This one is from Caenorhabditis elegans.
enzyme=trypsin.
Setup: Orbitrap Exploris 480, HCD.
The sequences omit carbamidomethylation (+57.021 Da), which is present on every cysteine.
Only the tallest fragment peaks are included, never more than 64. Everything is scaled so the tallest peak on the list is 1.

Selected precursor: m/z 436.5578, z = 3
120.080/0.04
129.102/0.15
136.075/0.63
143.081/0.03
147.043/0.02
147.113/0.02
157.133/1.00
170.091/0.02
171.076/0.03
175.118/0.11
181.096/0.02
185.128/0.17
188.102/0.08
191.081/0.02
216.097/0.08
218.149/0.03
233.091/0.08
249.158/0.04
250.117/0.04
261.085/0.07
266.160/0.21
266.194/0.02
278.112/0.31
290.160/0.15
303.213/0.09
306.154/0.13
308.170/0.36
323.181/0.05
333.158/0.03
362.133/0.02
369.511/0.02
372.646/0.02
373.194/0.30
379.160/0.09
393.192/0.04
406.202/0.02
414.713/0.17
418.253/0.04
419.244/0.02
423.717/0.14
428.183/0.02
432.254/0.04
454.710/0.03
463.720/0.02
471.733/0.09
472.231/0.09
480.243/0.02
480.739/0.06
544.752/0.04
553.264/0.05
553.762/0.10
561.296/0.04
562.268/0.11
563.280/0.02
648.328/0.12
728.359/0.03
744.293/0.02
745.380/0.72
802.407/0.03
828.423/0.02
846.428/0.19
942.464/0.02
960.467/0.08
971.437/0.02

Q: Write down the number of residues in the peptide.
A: 11 residues in total.

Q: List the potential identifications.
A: AIYNTPSEEKR
Confidence: 99%

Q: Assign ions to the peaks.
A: 136.075: immonium Y; 157.133: a2; 175.118: y1; 185.128: b2; 188.102: NT-CO internal; 216.097: NT internal; 250.117: YN-CO internal; 278.112: YN internal; 303.213: y2; 373.194: y6^2+; 379.160: YNT internal; 414.713: y7-H2O^2+; 423.717: y7^2+; 432.254: y3; 471.733: y8-H2O^2+; 472.231: y8-H2O^2+ isotope; 480.739: y8^2+; 553.264: y9-H2O^2+; 553.762: y9-NH3^2+; 561.296: y4; 562.268: y9^2+; 563.280: b5; 648.328: y5; 728.359: y6-NH3; 745.380: y6; 828.423: y7-H2O; 846.428: y7; 942.464: y8-H2O; 960.467: y8

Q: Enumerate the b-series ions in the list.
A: b2 and b5.